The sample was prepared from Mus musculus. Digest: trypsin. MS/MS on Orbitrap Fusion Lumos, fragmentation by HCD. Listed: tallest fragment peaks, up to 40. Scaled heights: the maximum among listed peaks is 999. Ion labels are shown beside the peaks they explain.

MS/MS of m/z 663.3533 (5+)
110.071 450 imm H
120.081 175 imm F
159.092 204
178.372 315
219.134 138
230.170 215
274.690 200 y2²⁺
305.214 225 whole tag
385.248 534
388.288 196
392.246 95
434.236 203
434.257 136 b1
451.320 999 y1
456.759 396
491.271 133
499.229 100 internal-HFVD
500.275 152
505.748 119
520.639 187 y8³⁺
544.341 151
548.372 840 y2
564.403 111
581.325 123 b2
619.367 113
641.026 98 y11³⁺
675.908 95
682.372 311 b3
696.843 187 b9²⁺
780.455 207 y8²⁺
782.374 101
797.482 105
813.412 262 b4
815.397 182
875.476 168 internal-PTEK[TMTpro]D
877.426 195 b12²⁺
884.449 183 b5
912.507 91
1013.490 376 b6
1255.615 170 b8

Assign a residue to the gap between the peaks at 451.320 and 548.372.
The spacing comes out at 97.052. That corresponds to proline (P), residue mass 97.053.

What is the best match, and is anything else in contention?
[TMTpro]-EFTMAEIEHFVDPTEK[TMTpro]DHPK[TMTpro] (99%)

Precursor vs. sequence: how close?
The calculated value is m/z 663.3536, and the resulting error is -0.5 ppm.

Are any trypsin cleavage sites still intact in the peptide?
It contains 1, located after K16.

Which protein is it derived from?
Glycine--tRNA ligase (Gars1, Q9CZD3), residues 335 to 354.

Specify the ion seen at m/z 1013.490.
Identity of m/z 1013.490: b6 - the first 6 residues (EFTMAE), charge 1+.